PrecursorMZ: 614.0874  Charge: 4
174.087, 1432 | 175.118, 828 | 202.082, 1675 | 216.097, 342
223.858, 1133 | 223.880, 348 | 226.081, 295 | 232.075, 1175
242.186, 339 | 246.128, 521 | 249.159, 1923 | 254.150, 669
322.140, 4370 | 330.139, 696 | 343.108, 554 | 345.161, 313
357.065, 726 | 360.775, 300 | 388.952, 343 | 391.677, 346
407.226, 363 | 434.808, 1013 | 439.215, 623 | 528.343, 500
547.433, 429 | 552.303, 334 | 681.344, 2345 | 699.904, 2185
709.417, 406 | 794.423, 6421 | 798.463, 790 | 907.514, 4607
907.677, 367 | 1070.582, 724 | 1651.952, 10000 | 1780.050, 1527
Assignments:
- a2, 174.087
- y1, 175.118
- b2, 202.082
- int(GPV), 254.150
- b3, 330.139
- int(AC(cam)L), 345.161
- y7^2, 434.808
- y13^2, 699.904
- y16, 1651.952
- y17, 1780.050
Top hit: NSQAC(cam)LKGPVGESAADVIIVLRR
Match probability: 90%
Not ruled out: none close
Modified residues: carbamidomethylation on C5; Cleavages seen: 7 of 22; Protein's organism: Nitrososphaera viennensis; Precursor neutral mass: 2452.320 Da; Stretches of unproven order: N1-S2, A4-L6, G8-V10, G11-D16, V17-R22

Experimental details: The sample is from Nitrososphaera viennensis EN76. Sample conditions: strain: EN76; material: cells; treatment: copper limitation (TETA chelator); time: 13 days; extract: TRIzol protein extract. Proteolysis was carried out with trypsin. MS used: Q Exactive Plus. Multiply charged fragments may be listed at their singly charged m/z, since the data were charge-deconvoluted.